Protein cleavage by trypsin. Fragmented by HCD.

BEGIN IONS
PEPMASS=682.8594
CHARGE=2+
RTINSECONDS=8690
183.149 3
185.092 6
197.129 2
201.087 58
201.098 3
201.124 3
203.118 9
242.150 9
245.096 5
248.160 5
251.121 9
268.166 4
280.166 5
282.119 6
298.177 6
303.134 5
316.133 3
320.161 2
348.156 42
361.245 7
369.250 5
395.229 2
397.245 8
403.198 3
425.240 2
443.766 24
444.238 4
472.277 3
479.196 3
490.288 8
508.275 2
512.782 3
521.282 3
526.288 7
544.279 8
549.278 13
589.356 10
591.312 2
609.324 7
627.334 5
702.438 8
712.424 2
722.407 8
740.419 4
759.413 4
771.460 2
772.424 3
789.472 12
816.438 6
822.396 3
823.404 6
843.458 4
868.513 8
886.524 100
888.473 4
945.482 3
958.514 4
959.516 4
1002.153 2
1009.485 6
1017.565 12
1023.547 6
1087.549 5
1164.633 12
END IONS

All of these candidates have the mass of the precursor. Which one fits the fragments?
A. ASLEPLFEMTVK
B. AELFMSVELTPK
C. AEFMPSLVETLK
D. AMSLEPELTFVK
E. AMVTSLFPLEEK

Option C, AEFMPSLVETLK. In terms of matched b and y ions, the counts are 0 for A, 3 for B, 12 for C, 1 for D and 1 for E.

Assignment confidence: near certain
Assignments: y(3) at 361.245, y(4) at 490.288, y(5) at 589.356, y(6) at 702.438, y(7) at 789.472, y(8) at 886.524, y(8)(2+) at 443.766, y(9) at 1017.565, y(10) at 1164.633, b(2) at 201.087, b(3) at 348.156, b(4) at 479.196, y(4)-H2O at 472.277, y(7)-H2O at 771.460, y(8)-H2O at 868.513, a(3) at 320.161, int(PS) at 185.092, int(SL) at 201.124, int(PSL-H2O) at 280.166, int(PSL) at 298.177, int(MPS) at 316.133, int(PSLV) at 397.245, int(PSLVE) at 526.288, int(PSLVET) at 627.334
Probable second peptide in the scan: SGHPGLPLGAAPM[+15.9949]AYTLFTK, charge 3, m/z 682.36; its peaks: y(2) at 248.160, b(3) at 282.119, y(3) at 395.229, b(6) at 549.278, b(8) at 759.413, y(6) at 772.424, b(9) at 816.438, y(7) at 843.458, b(11) at 958.514, y(9) at 1087.549